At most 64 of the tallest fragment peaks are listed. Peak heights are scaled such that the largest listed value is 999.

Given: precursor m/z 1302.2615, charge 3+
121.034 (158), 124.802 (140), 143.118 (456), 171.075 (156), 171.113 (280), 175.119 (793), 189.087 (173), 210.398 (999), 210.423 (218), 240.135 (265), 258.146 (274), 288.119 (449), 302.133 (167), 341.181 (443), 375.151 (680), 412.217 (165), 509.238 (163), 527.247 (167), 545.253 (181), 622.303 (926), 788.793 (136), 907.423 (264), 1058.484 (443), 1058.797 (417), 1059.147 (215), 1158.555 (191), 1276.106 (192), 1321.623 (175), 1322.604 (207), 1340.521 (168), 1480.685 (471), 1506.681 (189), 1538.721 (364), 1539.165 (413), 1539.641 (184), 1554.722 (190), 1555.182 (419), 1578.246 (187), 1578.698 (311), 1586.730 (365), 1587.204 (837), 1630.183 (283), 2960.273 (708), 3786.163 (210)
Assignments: 175.119 (y1 +R) | 622.303 (y4 +FYH) | 1539.165 (y26^2+) | 171.113 (b2 +GL) | 258.146 (b3 +S) | 545.253 (b6 +TAD) | 1578.698 (y27-H2O^2+) | 240.135 (b3-H2O) | 341.181 (b4-H2O) | 412.217 (b5-H2O) | 527.247 (b6-H2O) | 143.118 (a2) | 288.119 (internal-TAD) | 302.133 (internal-DVS) | 375.151 (internal-STAD)
Possible identities: {"GLSTADVSPNGIM(+15.99)SPFDESM(+15.99)TSLNLYHTGIDFYHR": "60%", "something else": "40%"}

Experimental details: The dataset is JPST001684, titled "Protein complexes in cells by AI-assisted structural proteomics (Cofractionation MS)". Sample organism: Bacillus subtilis subsp. subtilis str. 168. Sample conditions: strain: 168. Protein digestion was performed with trypsin. The peptides were measured on Q Exactive.